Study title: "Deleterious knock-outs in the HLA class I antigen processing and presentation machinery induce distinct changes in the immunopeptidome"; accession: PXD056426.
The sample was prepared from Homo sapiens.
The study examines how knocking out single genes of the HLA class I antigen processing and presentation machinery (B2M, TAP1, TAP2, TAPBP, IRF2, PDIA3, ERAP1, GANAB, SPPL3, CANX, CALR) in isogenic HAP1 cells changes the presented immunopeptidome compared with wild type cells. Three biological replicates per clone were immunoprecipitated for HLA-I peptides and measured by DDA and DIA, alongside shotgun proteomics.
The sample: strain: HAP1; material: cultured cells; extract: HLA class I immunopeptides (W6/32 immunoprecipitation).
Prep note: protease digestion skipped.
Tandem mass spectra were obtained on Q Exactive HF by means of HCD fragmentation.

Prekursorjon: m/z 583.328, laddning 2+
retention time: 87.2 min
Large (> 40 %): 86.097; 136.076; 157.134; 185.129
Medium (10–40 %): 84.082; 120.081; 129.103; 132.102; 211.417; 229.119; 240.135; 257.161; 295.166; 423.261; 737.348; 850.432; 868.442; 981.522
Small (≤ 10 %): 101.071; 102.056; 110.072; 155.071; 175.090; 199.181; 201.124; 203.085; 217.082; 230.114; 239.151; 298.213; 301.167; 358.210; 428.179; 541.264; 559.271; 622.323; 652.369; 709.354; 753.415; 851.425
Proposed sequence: ALLDTTQKYL
Confidence: 99%
Other candidates: none close
Theoretical neutral mass: 1164.6390 Da | Matched intensity: 72% | Bond coverage: 7 of 9 | Organism: Homo sapiens | Order not shown by the fragments: A1-L2, T6-Q7
Ions assigned:
* 132.102 = y1+
* 295.166 = y2+
* 423.261 = y3+
* 652.369 = y5+
* 753.415 = y6+
* 868.442 = y7+
* 981.522 = y8+
* 185.129 = b2+
* 298.213 = b3+
* 850.432 = y7-H2O+
* 157.134 = a2+
* 201.124 = internal-LD-CO
* 217.082 = internal-DT
* 229.119 = internal-LD
* 230.114 = internal-TQ
* 257.161 = internal-QK
* 358.210 = internal-TQK
* 84.082 = imm(K-NH3)
* 86.097 = imm(L/I)
* 101.071 = imm(Q)
* 136.076 = imm(Y)